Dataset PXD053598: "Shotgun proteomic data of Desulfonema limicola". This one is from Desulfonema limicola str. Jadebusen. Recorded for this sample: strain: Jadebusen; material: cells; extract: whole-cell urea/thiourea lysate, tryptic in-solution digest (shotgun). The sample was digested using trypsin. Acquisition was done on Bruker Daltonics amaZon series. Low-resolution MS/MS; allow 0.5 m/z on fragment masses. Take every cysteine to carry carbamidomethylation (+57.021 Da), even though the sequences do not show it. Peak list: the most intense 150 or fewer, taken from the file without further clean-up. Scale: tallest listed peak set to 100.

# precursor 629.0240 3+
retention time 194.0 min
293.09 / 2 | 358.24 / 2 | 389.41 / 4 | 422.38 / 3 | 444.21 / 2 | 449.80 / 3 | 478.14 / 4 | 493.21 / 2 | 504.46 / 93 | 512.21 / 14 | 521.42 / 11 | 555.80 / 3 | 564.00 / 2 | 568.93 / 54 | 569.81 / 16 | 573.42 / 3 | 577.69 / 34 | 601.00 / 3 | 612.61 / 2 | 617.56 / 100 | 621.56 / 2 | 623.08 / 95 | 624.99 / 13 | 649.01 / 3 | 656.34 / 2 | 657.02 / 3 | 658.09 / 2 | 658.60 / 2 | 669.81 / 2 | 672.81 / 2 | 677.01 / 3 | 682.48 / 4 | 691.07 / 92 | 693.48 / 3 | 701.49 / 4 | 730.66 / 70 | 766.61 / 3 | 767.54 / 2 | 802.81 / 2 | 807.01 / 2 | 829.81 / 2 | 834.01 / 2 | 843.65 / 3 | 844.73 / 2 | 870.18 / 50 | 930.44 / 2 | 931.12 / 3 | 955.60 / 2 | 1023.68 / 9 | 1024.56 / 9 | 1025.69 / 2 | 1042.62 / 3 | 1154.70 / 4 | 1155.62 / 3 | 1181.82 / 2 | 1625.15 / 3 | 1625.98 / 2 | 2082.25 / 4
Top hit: APILDGAQ(deam)MGSLLIPFIK
Est. probability: 65%
Runners-up: APILDGAQMGSLLIPFIK via the M+1 peak, 15%
Precursor neutral mass: 1884.050 Da
Fragment matches under the best match:
m/z 617.56: y5
m/z 623.08: parent-18^3
m/z 504.46: y4
m/z 730.66: y6
m/z 870.18: b17^2
m/z 521.42: b11^2
m/z 1024.56: b11-18
m/z 389.41: y3-18
m/z 682.48: b14-18^2
m/z 1042.62: b11
m/z 449.80: b9^2
m/z 843.65: y7
m/z 422.38: y7^2
m/z 1025.69: b11-18 iso1
m/z 844.73: y7 iso1
m/z 955.60: b10
m/z 1625.98: b16